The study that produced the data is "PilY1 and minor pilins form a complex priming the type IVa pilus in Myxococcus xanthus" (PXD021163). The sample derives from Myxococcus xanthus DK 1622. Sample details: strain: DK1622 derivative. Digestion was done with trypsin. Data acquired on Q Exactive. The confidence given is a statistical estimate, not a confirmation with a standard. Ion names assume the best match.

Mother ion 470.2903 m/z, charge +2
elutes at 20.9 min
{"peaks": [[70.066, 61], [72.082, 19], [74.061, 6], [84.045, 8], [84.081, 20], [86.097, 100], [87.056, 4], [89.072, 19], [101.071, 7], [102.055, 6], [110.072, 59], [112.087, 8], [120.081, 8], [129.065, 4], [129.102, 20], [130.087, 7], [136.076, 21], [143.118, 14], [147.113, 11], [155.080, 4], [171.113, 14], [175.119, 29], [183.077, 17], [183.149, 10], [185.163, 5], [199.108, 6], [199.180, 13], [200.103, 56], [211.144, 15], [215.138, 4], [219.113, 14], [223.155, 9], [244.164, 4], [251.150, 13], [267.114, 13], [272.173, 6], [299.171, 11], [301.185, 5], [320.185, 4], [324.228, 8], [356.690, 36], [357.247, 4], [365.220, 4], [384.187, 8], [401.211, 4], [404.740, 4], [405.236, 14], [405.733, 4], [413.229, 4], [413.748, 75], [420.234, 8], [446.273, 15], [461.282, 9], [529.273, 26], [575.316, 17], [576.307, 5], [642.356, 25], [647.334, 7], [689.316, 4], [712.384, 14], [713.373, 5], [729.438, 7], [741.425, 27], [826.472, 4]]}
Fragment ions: 86.097 = immonium L/I | 413.748 = y7 2+ | 70.066 = immonium P | 175.119 = y1 | 211.144 = b2 | 405.236 = y7-NH3 2+ | 183.149 = a2 | 461.282 = prec-H2O 2+ | 112.087 = immonium R-NH3 | 729.438 = y6 | 74.061 = immonium T | 272.173 = y2 | 365.220 = y6 2+ | 404.740 = y7-H2O 2+
Peptide: LPTSIRPR
P(correct): 0.90
Modified residues: none
Precursor error: -0.1 ppm
Share of listed intensity explained: 35%
Bond coverage: 4 of 7
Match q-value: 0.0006
Species: Myxococcus xanthus
Neutral mass: 938.566 Da
Order not fixed by the main ion series: T3-R6